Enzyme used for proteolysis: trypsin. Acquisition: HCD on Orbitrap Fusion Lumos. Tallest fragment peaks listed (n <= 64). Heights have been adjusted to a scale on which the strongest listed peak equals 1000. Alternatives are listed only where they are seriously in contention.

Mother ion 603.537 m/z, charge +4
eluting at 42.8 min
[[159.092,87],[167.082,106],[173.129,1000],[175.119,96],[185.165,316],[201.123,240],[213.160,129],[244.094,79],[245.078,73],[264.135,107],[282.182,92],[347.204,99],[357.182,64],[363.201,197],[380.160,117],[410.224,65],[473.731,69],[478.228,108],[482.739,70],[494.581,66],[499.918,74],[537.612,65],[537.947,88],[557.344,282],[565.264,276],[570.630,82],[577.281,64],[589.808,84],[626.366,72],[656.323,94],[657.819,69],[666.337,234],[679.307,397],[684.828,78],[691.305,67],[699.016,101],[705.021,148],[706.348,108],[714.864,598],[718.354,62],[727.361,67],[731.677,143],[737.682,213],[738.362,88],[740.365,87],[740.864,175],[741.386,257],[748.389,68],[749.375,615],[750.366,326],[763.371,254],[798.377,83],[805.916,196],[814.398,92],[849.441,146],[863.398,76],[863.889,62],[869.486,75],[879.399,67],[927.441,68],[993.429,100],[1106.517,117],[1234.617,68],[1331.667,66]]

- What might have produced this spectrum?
  TVEDLKNNESQWKDS[Phospho]PLATR (prob. 0.99)

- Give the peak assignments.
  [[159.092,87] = imm. W,[167.082,106] = unknown,[173.129,1000] = a2,[175.119,96] = y1,[185.165,316] = unknown,[201.123,240] = b2,[213.160,129] = unknown,[244.094,79] = unknown,[245.078,73] = unknown,[264.135,107] = unknown,[282.182,92] = int PLA,[347.204,99] = y3,[357.182,64] = unknown,[363.201,197] = unknown,[380.160,117] = unknown,[410.224,65] = unknown,[473.731,69] = unknown,[478.228,108] = unknown,[482.739,70] = unknown,[494.581,66] = unknown,[499.918,74] = unknown,[537.612,65] = unknown,[537.947,88] = unknown,[557.344,282] = y5,[565.264,276] = unknown,[570.630,82] = unknown,[577.281,64] = y9^2,[589.808,84] = unknown,[626.366,72] = y6-H3PO4,[656.323,94] = y16^3,[657.819,69] = unknown,[666.337,234] = unknown,[679.307,397] = unknown,[684.828,78] = y11^2,[691.305,67] = unknown,[699.016,101] = unknown,[705.021,148] = unknown,[706.348,108] = y6-H2O,[714.864,598] = unknown,[718.354,62] = unknown,[727.361,67] = unknown,[731.677,143] = unknown,[737.682,213] = y18^3,[738.362,88] = unknown,[740.365,87] = unknown,[740.864,175] = unknown,[741.386,257] = y7-H3PO4,[748.389,68] = unknown,[749.375,615] = unknown,[750.366,326] = unknown,[763.371,254] = unknown,[798.377,83] = unknown,[805.916,196] = unknown,[814.398,92] = y14-H3PO4^2,[849.441,146] = unknown,[863.398,76] = y14^2,[863.889,62] = unknown,[869.486,75] = y8-H3PO4,[879.399,67] = unknown,[927.441,68] = y15^2,[993.429,100] = unknown,[1106.517,117] = unknown,[1234.617,68] = unknown,[1331.667,66] = unknown]

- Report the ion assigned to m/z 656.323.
  Ion: y16^3. m/z: 656.323. Corresponds to the last 16 residues (LKNNESQWKDSPLATR), charge 3+.